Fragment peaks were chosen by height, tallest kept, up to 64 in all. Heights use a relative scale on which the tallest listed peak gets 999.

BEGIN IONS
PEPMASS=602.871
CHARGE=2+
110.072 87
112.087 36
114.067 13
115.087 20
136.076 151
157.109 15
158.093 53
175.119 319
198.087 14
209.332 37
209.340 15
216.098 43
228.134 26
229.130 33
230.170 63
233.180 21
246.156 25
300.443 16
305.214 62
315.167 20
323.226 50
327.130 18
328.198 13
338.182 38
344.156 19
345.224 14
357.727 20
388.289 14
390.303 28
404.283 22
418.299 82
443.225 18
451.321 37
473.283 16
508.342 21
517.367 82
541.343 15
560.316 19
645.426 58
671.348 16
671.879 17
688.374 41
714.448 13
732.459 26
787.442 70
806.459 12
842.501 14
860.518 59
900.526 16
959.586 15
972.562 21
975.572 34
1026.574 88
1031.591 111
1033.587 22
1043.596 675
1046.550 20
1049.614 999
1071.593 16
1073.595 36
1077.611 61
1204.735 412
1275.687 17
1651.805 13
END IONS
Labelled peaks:
- 175.12: y1 +R
- 246.16: y2 +A
- 345.22: y3 +V
- 473.28: y4 +Q
- 560.32: y5 +S
- 688.37: y6 +Q
- 787.44: y7 +V
- 418.30: b1 +[+304.2071]-L
- 517.37: b2 +V
- 645.43: b3 +Q
- 732.46: b4 +S
- 860.52: b5 +Q
- 959.59: b6 +V
- 157.11: y1-H2O
- 158.09: y1-NH3
- 229.13: y2-NH3
- 328.20: y3-NH3
- 671.35: y6-NH3
- 714.45: b4-H2O
- 842.50: b5-H2O
- 390.30: a1
- 1204.74: p
- 315.17: internal-VQS
- 344.16: internal-QSQ
- 443.23: internal-VQSQ
- 112.09: R-NH3 immonium
- 305.21: cleaved tag
Peptide call: [+304.2071]-LVQSQVAR 0.99
Elemental formula: C46[13C]7H94N14[15N]2O15
Taxon: Homo sapiens
Observed mass: 1203.727 Da
Stretches of unproven order: none

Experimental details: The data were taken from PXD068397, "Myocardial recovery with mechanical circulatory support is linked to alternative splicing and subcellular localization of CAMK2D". The sample analysed here came from Homo sapiens. The proteins underwent trypsin digestion. Acquisition instrument: Q Exactive HF-X. Fragment m/z values are singly charged equivalents where a charge could be assigned, and as recorded otherwise.